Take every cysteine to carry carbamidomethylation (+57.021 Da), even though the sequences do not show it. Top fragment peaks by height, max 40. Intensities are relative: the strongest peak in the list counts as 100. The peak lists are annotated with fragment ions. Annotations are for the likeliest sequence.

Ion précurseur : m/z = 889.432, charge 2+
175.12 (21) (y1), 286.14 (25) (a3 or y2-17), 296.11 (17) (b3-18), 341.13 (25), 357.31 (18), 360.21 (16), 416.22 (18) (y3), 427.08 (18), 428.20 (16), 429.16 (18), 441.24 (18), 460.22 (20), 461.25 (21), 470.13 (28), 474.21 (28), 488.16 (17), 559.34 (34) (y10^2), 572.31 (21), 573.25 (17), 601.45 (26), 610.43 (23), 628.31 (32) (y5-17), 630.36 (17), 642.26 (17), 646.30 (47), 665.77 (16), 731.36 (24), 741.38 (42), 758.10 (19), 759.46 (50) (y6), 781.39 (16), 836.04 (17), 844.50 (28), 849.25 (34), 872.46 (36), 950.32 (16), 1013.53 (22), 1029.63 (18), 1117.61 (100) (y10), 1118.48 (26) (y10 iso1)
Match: IISESMPFGGNNDLQR
Confidence in the match: 0.90
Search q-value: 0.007 | Observed mass: 1776.849 Da | Order not shown by the fragments: I1-M6, P7-G10, N11-D13, L14-Q15

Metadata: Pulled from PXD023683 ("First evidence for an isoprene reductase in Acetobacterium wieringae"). Experimental condition: organism: enrichment culture (Acetobacterium wieringae and Comamonas sp.); material: cells; medium: H2/bicarbonate minimal medium; treatment: isoprene; time: 10 days. The digesting enzyme was trypsin. Fragmentation: HCD; instrument: Orbitrap Fusion Lumos. Fragment masses are of low resolution, good to about 0.5 m/z.